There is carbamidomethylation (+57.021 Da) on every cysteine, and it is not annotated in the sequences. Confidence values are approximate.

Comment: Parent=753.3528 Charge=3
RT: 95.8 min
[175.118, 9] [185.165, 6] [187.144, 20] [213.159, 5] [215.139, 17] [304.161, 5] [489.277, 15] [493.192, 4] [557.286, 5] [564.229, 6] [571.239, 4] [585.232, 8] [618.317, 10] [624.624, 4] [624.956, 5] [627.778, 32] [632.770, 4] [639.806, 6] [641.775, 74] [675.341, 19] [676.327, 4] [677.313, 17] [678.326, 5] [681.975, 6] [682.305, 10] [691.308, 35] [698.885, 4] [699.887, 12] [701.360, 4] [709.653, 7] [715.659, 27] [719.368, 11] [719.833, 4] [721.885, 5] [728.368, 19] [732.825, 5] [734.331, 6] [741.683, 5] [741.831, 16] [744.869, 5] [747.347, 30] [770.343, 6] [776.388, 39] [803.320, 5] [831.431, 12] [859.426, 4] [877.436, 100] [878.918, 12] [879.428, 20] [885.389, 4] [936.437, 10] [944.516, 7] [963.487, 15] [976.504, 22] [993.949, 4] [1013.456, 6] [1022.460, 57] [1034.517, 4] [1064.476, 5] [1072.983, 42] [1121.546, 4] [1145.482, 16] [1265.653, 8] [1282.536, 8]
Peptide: ITGDDWDRGEHVTGTEGVSAR (confident, 99%)
PTMs: none
Chemical formula: C93H144N30O36
Precursor error: +0.3 ppm
Explained intensity: 72%
Observed mass: 2257.037 Da
Order not fixed by the main ion series: W6-D7, R8-E10, G17-A20
Fragment matches:
- 877.436: y9
- 641.775: b11++
- 1022.460: y19++
- 1072.983: y20++
- 776.388: y8
- 691.308: b12++
- 747.347: precursor-H2O+++
- 715.659: y20+++
- 976.504: y10
- 187.144: a2
- 728.368: y14++
- 215.139: b2
- 741.831: b13++
- 1145.482: b10
- 489.277: y5
- 878.918: y16++
- 719.368: y7
- 682.305: b12-H2O++
- 936.437: y17++
- 618.317: y6
- 175.118: y1
- 1282.536: b11
- 681.975: y19+++
- 1013.456: y19-H2O++
- 770.343: b14++
- 557.286: y11++
- 732.825: b13-H2O++
- 803.320: b7
- 1064.476: y20-NH3++
- 859.426: y9-H2O
- 993.949: y18++
- 885.389: b16++
- 701.360: y7-H2O
- 632.770: b11-H2O++

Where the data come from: Sample conditions: organism: Synechococcus; treatment: cyanophage infection. Digestion was done with trypsin. Recorded with HCD fragmentation (instrument: Q Exactive).